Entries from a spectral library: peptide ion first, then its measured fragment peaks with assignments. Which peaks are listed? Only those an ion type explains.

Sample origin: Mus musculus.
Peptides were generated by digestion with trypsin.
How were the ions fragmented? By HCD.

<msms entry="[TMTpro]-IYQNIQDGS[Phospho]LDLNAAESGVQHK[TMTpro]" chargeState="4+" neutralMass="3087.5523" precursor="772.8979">
<mz>823.465 418.299 709.422 581.363 588.380 451.321 936.550 959.561 136.076 786.920 729.407 672.865 615.843 872.529 1159.641 716.439 390.305 580.324 964.498 305.215 1088.604 699.414 1230.678 906.484 795.471 480.284 963.997 292.130</mz>
<intensity>100 84 56 54 41 37 26 20 19 17 17 15 15 15 14 14 13 13 13 13 12 12 10 10 9 8 8 7</intensity>
<label>"b4" "b1" "b3" "b2" "y2" "y1" "b5" "y6" "imm. Y" "y12^2+" "y11^2+" "y10^2+" "y9^2+" "y5" "y8" "y3" "a1" "y8^2+" "y16-98^2+ isotope" "tag ion" "y7" "y3-17" "y9" "y15-98^2+" "a4" "y6^2+" "y16-98^2+" "YQ internal"</label>
</msms>
Chance of being right: 99%

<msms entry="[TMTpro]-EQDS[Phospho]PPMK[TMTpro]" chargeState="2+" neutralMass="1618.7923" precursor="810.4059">
<mz>776.468 746.366 761.417 677.344 679.415 451.321 434.258 845.490 305.215 562.317 843.419 960.516 582.362 406.263 1071.516 534.322</mz>
<intensity>100 70 56 27 27 20 19 13 10 10 6 5 5 4 4 3</intensity>
<label>"y4" "b4-98" "precursor-98^2+" "b3" "y3" "y1" "b1" "y5-98" "tag ion" "b2" "b5-98" "y6-98" "y2" "a1" "b7-98" "a2"</label>
</msms>
Chance of being right: 99%